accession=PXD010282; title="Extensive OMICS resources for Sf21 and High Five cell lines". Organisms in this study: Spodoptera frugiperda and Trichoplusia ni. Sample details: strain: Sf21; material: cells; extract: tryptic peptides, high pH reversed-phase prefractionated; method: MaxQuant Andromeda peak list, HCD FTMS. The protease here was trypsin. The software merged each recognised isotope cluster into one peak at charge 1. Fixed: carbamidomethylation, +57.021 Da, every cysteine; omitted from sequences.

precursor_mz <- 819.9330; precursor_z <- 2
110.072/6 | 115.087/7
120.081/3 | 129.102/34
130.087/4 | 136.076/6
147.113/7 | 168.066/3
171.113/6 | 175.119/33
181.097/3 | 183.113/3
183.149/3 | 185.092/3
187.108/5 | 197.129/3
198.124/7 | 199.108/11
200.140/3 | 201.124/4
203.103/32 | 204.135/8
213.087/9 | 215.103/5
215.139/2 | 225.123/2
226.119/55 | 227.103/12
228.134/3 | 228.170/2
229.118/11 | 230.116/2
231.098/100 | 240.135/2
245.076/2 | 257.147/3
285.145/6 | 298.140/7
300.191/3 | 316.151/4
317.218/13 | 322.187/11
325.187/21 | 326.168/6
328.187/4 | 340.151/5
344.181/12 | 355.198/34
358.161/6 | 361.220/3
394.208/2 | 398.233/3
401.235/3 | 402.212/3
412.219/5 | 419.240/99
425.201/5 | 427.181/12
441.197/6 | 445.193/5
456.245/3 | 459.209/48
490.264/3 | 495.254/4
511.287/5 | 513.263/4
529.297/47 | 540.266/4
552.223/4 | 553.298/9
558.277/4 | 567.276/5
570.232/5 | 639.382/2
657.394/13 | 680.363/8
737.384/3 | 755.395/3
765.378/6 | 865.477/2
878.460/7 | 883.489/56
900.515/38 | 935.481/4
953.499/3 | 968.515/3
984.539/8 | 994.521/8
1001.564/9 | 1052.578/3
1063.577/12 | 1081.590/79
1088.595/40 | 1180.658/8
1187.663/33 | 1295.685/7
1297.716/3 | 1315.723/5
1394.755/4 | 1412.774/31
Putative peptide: TEIDVPTPEKPDLGK
Match confidence: 0.99
Modified residues: none
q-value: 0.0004
Observed mass: 1637.851 Da
Assigned peaks:
- y1+, 147.113
- y2+, 204.135
- y3+, 317.218
- y5+, 529.297
- y6+, 657.394
- y8+, 883.489
- y9+, 984.539
- y10+, 1081.590
- y11+, 1180.658
- y12+, 1295.685
- b2+, 231.098
- b3+, 344.181
- b4+, 459.209
- b5+, 558.277
- y1-H2O+, 129.102
- y1-NH3+, 130.087
- y2-NH3+, 187.108
- y3-NH3+, 300.191
- y5-H2O+, 511.287
- y6-H2O+, 639.382
- y8-H2O+, 865.477
- y10-H2O+, 1063.577
- b2-H2O+, 213.087
- b3-H2O+, 326.168
- b4-H2O+, 441.197
- b5-H2O+, 540.266
- a2+, 203.103
- int. LG, 171.113
- int. PT-H2O, 181.097
- int. VP, 197.129
- int. PT, 199.108
- int. ID-CO, 201.124
- int. DV, 215.103
- int. PE, 227.103
- int. ID, 229.118
- int. IDV, 328.187
- int. EID-H2O, 340.151
- int. PEK, 355.198
- int. EID, 358.161
- int. PTPE, 425.201
- int. TPEK, 456.245
- int. PTPEK, 553.298
- int. PEKPD, 567.276
- int. PEKPDL, 680.363